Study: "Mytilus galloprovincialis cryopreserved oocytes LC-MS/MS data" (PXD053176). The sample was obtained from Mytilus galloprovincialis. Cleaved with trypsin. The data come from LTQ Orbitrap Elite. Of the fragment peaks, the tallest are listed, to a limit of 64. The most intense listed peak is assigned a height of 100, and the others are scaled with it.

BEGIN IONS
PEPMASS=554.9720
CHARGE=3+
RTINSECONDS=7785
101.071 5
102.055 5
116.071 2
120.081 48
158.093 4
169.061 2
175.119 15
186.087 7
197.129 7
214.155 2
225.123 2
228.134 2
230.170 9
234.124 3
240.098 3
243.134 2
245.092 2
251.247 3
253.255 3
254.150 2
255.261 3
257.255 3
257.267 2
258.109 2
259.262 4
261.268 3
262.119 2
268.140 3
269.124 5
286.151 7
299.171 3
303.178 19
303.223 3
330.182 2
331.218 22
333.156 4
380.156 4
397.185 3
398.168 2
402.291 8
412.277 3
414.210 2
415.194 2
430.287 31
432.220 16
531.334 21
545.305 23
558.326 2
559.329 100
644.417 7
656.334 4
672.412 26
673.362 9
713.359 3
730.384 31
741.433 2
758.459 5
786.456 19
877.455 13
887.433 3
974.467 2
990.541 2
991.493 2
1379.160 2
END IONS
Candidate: [+229.1629]-TVEINFGQLEQR (confidence 0.99)
Formula: C70[13C]4H120N19[15N]O23; Precursor mass error: +0.1 ppm; Intensity explained: 88%; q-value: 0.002; Protein's organism: Mytilus galloprovincialis; Precursor neutral mass: 1661.894 Da; Cleavage: one end was not made by the enzyme; Residues the ladder does not order: none
Peak annotations: 101.071 imm(Q), 102.055 imm(E), 120.081 imm(F), 158.093 y1-NH3, 175.119 y1, 186.087 internal GQ, 225.123 internal EI-H2O, 228.134 internal IN, 230.170 cleaved tag, 234.124 internal NF-CO, 240.098 internal EQ-H2O, 243.134 internal EI, 258.109 internal EQ, 262.119 internal NF, 286.151 y2-NH3, 299.171 internal GQL, 303.178 y2, 303.223 a1, 331.218 b1, 333.156 internal FGQ, 402.291 a2, 412.277 b2-H2O, 414.210 y3-H2O, 415.194 y3-NH3, 430.287 b2, 432.220 y3, 531.334 a3, 545.305 y4, 559.329 b3, 644.417 a4, 656.334 y5-NH3, 672.412 b4, 673.362 y5, 713.359 y6-NH3, 730.384 y6, 758.459 a5, 786.456 b5, 877.455 y7, 974.467 y8-NH3, 990.541 b7, 991.493 y8